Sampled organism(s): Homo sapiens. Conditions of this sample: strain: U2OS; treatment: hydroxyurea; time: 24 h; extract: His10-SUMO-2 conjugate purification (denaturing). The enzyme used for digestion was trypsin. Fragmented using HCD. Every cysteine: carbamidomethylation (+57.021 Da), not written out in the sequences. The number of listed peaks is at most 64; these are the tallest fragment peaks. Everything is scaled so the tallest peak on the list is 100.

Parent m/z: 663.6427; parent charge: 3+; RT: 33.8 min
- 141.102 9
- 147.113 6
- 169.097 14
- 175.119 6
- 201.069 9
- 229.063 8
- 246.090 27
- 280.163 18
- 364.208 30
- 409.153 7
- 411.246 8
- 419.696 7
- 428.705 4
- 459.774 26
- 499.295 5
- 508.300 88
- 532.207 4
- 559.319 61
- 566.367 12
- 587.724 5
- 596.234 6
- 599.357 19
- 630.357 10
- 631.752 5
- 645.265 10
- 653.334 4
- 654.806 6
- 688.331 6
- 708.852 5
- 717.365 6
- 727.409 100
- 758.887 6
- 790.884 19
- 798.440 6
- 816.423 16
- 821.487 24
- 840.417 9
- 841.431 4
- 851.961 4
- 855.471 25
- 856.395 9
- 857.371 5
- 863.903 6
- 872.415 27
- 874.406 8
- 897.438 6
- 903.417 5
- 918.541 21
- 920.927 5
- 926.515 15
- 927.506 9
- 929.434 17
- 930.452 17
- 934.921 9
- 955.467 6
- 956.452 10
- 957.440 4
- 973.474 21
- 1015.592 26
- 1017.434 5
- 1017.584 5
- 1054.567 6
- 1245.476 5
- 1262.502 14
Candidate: MNYM[+15.9949]QNHQAGAPAPSLSR
Estimated confidence: almost certain, 99%
Molecular formula: C82H129N27O27S2
Calculated monoisotopic mass: 1987.8993 Da
Error: +3.5 ppm
Protein match: Chromodomain-helicase-DNA-binding protein 8 (CHD8, Q9HCK8)
Protein positions: 1962-1979
Taxon: Homo sapiens
Neutral mass: 1987.906 Da
Order not fixed by the main ion series: N6-H7, P14-S17
Fragment annotation:
| m/z | ion |
|---|---|
| 175.119 | y1 |
| 559.319 | y5 |
| 280.163 | y5^2 |
| 630.357 | y6 |
| 727.409 | y7 |
| 364.208 | y7^2 |
| 798.440 | y8 |
| 855.471 | y9 |
| 1054.567 | y11 |
| 653.334 | y13^2 |
| 717.365 | y14^2 |
| 790.884 | y15^2 |
| 872.415 | y16^2 |
| 929.434 | y17^2 |
| 246.090 | b2 |
| 409.153 | b3 |
| 532.207 | b8^2 |
| 596.234 | b10^2 |
| 1262.502 | b11 |
| 631.752 | b11^2 |
| 708.852 | y14-NH3^2 |
| 758.887 | y15-CH4SO^2 |
| 840.417 | y16-CH4SO^2 |
| 863.903 | y16-NH3^2 |
| 897.438 | y17-CH4SO^2 |
| 920.927 | y17-NH3^2 |
| 229.063 | b2-NH3 |
| 587.724 | b10-NH3^2 |
| 1245.476 | b11-NH3 |
| 141.102 | AP-CO internal |
| 169.097 | AP internal |